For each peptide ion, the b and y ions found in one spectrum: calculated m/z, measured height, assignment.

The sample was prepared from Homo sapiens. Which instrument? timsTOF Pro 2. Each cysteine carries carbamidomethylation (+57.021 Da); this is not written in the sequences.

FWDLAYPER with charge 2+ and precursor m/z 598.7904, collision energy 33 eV
175.119	37	y1
334.155	37	b2
401.214	71	y3
449.182	51	b3
564.278	51	y4
635.315	61	y5
748.399	30	y6
863.426	100	y7
1049.505	34	y8

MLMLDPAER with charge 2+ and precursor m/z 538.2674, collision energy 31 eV
245.132	23	b2
375.199	21	y3
472.251	100	y4
587.278	39	y5
700.362	41	y6
701.336	28	b6
831.403	21	y7
944.487	22	y8

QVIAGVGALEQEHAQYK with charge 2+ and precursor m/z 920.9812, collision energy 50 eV
341.218	96	b3
412.255	61	b4
469.277	100	b5
509.272	64	y4
568.345	60	b6
625.367	39	b7
646.331	65	y5
775.373	71	y6
903.432	51	y7
1032.474	75	y8
1216.596	34	y10
1273.617	18	y11

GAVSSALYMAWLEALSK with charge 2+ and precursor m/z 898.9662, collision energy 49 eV
418.266	71	y4
473.235	48	b6
547.309	35	y5
586.320	37	b7
660.393	20	y6
749.383	32	b8
846.472	33	y7
917.509	100	y8
1048.550	31	y9
1137.540	36	b11
1211.613	39	y10

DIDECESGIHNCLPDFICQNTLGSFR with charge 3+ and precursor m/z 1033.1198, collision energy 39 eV
344.145	68	b3
409.219	49	y3
466.241	33	y4
473.188	100	b4
541.756	71	y9(2+)
579.325	50	y5
598.298	53	y10(2+)
671.832	41	y11(2+)
680.373	19	y6
715.769	29	b12(2+)
762.261	39	b6
772.311	79	b13(2+)
777.872	62	y13(2+)
794.416	42	y7
834.414	47	y14(2+)
878.351	43	b15(2+)
914.429	80	y15(2+)
922.474	35	y8
951.885	54	b16(2+)
1008.427	46	b17(2+)
1082.505	21	y9
1152.472	40	b19(2+)
1168.549	49	y20(2+)
1195.589	85	y10
1313.086	24	y22(2+)
1342.657	29	y11
1457.684	4	y12
1543.615	29	b13
1554.737	44	y13

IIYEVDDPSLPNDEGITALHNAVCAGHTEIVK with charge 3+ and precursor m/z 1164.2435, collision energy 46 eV
359.265	89	y3
390.239	65	b3
519.281	100	b4
618.350	47	b5
649.830	87	y12(2+)
726.414	5	y6
733.377	46	b6
783.436	25	y7
848.404	75	b7
1014.504	52	y9
1032.488	37	b9
1145.573	25	b10
1173.579	42	y22(2+)
1356.668	28	b12
1437.190	46	y27(2+)
1486.725	72	y28(2+)
1551.246	12	y29(2+)